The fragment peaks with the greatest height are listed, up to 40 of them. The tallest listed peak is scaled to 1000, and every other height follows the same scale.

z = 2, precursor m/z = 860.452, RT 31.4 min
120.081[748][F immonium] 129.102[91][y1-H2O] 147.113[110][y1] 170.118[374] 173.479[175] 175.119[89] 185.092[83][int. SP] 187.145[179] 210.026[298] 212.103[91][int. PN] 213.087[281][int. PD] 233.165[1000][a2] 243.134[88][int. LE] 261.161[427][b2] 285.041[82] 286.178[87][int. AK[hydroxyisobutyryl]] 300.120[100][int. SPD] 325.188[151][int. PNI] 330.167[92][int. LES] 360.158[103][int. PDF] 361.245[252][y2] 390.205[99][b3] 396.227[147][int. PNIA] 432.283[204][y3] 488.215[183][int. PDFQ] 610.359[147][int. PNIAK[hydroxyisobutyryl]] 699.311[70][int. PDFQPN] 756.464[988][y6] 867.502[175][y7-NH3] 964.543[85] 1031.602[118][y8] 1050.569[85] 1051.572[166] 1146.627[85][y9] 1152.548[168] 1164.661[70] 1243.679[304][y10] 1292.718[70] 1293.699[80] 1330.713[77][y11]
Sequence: FLESPDFQPNIAK[hydroxyisobutyryl]K
Confidence: 90%
Modified residues: hydroxyisobutyrylation on K13
Explained intensity: 77%

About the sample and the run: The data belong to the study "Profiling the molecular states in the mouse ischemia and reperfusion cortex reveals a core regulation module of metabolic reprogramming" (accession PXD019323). Sample species: Mus musculus. The digest was prepared with trypsin. Spectra were recorded on Q Exactive Plus using HCD fragmentation.